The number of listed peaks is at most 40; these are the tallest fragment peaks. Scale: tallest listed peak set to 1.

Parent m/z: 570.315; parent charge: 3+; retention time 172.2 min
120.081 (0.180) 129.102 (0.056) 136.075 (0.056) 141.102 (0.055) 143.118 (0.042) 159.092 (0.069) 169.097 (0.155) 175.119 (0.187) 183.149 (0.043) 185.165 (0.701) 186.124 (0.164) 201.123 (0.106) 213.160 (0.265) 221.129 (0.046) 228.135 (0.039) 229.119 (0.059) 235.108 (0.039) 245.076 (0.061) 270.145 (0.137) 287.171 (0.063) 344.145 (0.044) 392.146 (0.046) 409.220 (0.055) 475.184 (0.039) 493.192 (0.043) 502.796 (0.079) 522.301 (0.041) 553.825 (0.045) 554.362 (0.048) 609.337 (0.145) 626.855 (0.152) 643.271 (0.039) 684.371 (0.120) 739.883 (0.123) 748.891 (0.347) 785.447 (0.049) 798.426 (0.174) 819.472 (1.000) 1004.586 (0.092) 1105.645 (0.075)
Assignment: IVEDFTK[Carbamidomethyl]PLSLSFR
Probability: 0.90
Chemical formula: C79H125N19O23
Monoisotopic mass: 1707.9196 Da
Matched intensity: 80%
Backbone bonds with an ion: 11 of 13
Observed mass: 1707.923 Da
Peak annotations: imm(F) at 120.081, y1+ at 175.119, a2+ at 185.165, internal-LS at 201.123, b2+ at 213.160, internal-VE at 229.119, internal-SF at 235.108, internal-ED at 245.076, internal-TK[Carbamidomethyl] at 287.171, internal-VED at 344.145, internal-EDF at 392.146, y3+ at 409.220, internal-EDFT at 493.192, y8++ at 502.796, y4+ at 522.301, y5+ at 609.337, y10++ at 626.855, y11++ at 684.371, y12-H2O++ at 739.883, y12++ at 748.891, y13++ at 798.426, y7+ at 819.472, y8+ at 1004.586, y9+ at 1105.645

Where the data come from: The peptides come from proteins digested with trypsin. Acquisition details: instrument Q Exactive, fragmentation HCD.